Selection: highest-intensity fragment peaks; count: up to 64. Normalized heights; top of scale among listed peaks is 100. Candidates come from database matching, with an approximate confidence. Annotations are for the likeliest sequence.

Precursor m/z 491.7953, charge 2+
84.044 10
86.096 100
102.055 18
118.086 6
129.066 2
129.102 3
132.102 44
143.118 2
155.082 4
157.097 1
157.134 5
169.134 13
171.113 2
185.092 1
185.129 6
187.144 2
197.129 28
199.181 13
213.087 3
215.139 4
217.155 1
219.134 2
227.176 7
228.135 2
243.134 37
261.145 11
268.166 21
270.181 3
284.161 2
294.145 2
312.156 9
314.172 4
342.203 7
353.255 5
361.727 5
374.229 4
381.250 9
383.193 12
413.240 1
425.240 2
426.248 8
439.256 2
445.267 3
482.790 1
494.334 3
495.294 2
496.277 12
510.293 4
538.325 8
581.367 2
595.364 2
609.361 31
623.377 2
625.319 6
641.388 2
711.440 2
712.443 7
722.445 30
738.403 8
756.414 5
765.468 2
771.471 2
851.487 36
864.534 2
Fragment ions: y1 +I (132.102), y2 +E (261.145), y3 +L (374.229), y4 +A (445.267), y6 +PV (641.388), y7 +D (756.414), b2 +II (227.176), b3 +D (342.203), b4 +P (439.256), b5 +V (538.325), b6 +A (609.361), b7 +L (722.445), b8 +E (851.487), y2-H2O (243.134), y6-H2O (623.377), y7-H2O (738.403), a2 (199.181), a6 (581.367), prec-H2O 2+ (482.790), int(VA-CO) (143.118), int(AL-CO) (157.134), int(PV-CO) (169.134), int(VA) (171.113), int(DP-CO) (185.092), int(AL) (185.129), int(PV) (197.129), int(DP) (213.087), int(PVA) (268.166), int(DPV) (312.156), int(ALE) (314.172), int(PVAL) (381.250), int(DPVA) (383.193), int(VALE) (413.240), int(IDPV) (425.240), int(PVALE) (510.293), immonium E-H2O (84.044), immonium L/I (86.096), immonium E (102.055)
First choice: IIDPVALEI (prob. 99%)
Calculated mass: 981.5746 Da | Precursor mass error: +1.4 ppm | Matched intensity: 85% | Bonds covered: 7 of 8 | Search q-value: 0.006 | From protein: Telomere-associated protein RIF1 (RIF1, Q5UIP0) | Position in protein: 2403-2411 | Taxon: Homo sapiens | Order not fixed by the main ion series: none

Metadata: The analysed material came from Homo sapiens. Recorded for this sample: run type: fraction series; strain: SK-N-MC expressing HLA-A*02:01; material: cells; health: Ewing sarcoma; treatment: interferon gamma; dose: 100 IU/mL; time: 24 h; extract: HLA class I peptides (bb7.2 immunoprecipitation); fraction: 2. Undigested sample; no protease applied. Fragmentation: HCD; instrument: Orbitrap Fusion.